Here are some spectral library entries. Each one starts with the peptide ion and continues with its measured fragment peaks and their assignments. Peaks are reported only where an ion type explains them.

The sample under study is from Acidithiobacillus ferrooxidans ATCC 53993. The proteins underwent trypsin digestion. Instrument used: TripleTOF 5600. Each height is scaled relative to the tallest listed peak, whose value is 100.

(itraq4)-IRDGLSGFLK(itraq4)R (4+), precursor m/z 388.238
* 120.083; 100.00 immonium F
* 512.294; 58.96 b3-NH3
* 569.318; 58.38 b4-NH3
* 175.122; 50.74 y1
* 851.511; 47.44 y6
* 397.262; 33.24 b2-NH3
* 843.492; 28.71 b7
* 815.483; 27.23 a7
* 422.245; 21.09 b7++
* 764.488; 20.73 y5
* 414.288; 20.52 b2
* 543.382; 19.59 y3-NH3
* 230.199; 19.41 a1
* 586.349; 19.05 b4
* 350.219; 16.41 b5++
Estimated probability: 0.99

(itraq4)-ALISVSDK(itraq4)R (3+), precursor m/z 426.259
* 447.315; 100.00 y2
* 835.475; 85.14 y6
* 175.122; 84.12 y1
* 145.111; 82.44 tag ion
* 224.160; 73.04 y2++
* 329.238; 69.50 b2
* 216.150; 52.46 b1
* 649.383; 40.62 y4
* 632.351; 37.42 y4-NH3
* 301.235; 32.50 a2
* 430.289; 30.77 y2-NH3
Estimated probability: 0.99

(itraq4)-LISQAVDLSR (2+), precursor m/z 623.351
* 875.465; 100.00 y8
* 988.523; 99.83 y9
* 375.233; 53.83 y3
* 660.356; 51.26 y6
* 788.415; 37.12 y7
* 458.311; 28.26 b3
* 490.271; 25.42 y4
* 230.196; 22.01 a1
* 771.385; 21.91 y7-NH3
* 286.141; 20.31 internal AVD
Estimated probability: 0.90

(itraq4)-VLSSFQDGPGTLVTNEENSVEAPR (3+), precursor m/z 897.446
* 1245.554; 100.00 y11
* 978.485; 58.54 b8
* 1344.622; 56.93 y12
* 921.467; 49.24 b7
* 1144.504; 37.96 y10
* 901.431; 34.16 y8
* 806.445; 30.64 b6
* 513.313; 29.71 b4-H2O
* 660.374; 29.03 b5-H2O
* 343.209; 28.93 y3
* 772.392; 26.71 y7
* 531.320; 25.68 b4
* 1030.465; 24.99 y9
* 1215.602; 21.35 b11-H2O
* 272.169; 21.08 y2
* 678.393; 20.00 b5
* 1228.534; 19.02 y11-NH3
* 1327.604; 19.02 y12-NH3
* 658.344; 18.14 y6
* 472.247; 17.31 y4
* 357.261; 16.39 b2
* 444.291; 15.42 b3
* 244.178; 14.67 b1
* 1457.680; 13.95 y13
* 1127.493; 13.15 y10-NH3
* 426.282; 12.50 b3-H2O
* 255.144; 12.18 y2-NH3
* 571.310; 12.06 y5
* 1012.465; 11.79 y9-H2O
* 650.389; 11.23 a5
* 961.464; 10.73 b8-NH3
* 1233.627; 10.62 b11
* 903.463; 8.83 b7-H2O
* 1132.562; 8.59 b10
* 326.182; 8.51 y3-NH3
Estimated probability: 0.99

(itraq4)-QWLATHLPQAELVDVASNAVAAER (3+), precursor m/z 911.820
* 1201.605; 100.00 y12
* 1102.537; 87.94 y11
* 726.400; 83.30 b5-H2O
* 888.433; 73.29 y9
* 881.468; 71.83 b6
* 987.525; 71.63 y10
* 1739.862; 70.56 y17
* 643.370; 68.26 b4
* 1419.731; 56.59 b11
* 572.324; 55.22 b3
* 744.416; 49.93 b5
* 1314.671; 48.71 y13
* 297.154; 44.75 internal PQA
* 994.554; 44.29 b7
* 817.411; 43.43 y8
* 459.240; 40.55 b2
* 1443.725; 35.33 y14
* 426.193; 33.96 internal PQAE
* 863.464; 32.40 b6-H2O
* 1290.694; 31.81 b10
* 446.231; 27.00 y4
Estimated probability: 0.99